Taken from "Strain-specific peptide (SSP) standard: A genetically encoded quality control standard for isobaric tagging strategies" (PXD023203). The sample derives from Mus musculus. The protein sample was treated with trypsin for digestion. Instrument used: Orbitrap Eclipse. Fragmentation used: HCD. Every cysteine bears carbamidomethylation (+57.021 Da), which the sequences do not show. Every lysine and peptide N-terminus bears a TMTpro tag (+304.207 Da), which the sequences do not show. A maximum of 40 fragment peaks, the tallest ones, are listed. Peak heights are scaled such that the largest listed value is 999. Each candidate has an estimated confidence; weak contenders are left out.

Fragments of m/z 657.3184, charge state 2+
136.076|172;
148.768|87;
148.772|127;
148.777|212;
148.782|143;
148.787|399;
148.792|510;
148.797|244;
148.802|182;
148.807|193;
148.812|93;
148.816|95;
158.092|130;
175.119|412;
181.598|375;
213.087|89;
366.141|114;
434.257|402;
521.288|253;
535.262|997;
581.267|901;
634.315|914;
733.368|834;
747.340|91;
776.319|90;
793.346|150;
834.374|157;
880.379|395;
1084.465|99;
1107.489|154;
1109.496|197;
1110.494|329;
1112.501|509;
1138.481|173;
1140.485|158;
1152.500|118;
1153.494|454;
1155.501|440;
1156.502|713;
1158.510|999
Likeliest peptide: ESPDYS[Formyl]QR (very likely, 85%)
PTMs: formylation on S6
Monoisotopic mass: 1312.6220 Da
Error: +0.2 ppm
Matched intensity: 29%
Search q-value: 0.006
Taxon: Mus musculus
Order not shown by the fragments: P3-D4, Y5-Q7
Peak assignments: 136.076 immonium Y, 158.092 y1-NH3, 175.119 y1, 434.257 b1, 521.288 b2, 581.267 y4, 733.368 b4, 776.319 y6-NH3, 793.346 y6, 880.379 y7